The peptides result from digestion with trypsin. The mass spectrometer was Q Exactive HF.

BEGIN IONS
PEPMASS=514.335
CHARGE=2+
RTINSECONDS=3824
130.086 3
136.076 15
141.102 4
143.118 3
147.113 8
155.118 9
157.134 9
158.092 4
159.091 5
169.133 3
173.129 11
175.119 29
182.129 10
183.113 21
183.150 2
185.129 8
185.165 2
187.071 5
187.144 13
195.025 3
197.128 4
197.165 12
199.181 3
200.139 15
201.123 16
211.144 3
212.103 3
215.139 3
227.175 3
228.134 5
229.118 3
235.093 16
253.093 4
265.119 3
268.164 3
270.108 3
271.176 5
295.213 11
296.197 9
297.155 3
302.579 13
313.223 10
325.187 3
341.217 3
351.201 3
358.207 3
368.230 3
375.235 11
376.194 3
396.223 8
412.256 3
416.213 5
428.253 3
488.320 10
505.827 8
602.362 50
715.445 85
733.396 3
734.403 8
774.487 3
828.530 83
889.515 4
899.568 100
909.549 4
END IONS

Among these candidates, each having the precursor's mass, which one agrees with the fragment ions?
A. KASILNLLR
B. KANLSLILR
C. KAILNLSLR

Option C: KAILNLSLR. Compare the matched b and y ions: 4 for A, 4 for B and 9 for C.

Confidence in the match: firm, 99%
Fragment assignments: 157.134: int. AI-CO, 158.092: y1-NH3, 173.129: int. LS-CO, 175.119: y1, 182.129: b2-H2O, 183.113: b2-NH3, 185.129: int. AI, 199.181: int. IL-CO, 200.139: b2, 201.123: int. LS, 227.175: int. IL, 228.134: int. LN, 271.176: y2-NH3, 295.213: b3-H2O, 296.197: b3-NH3, 313.223: b3, 341.217: int. ILN, 358.207: y3-NH3, 375.235: y3, 412.256: int. AILN, 428.253: int. LNLS, 488.320: y4, 602.362: y5, 715.445: y6, 828.530: y7, 899.568: y8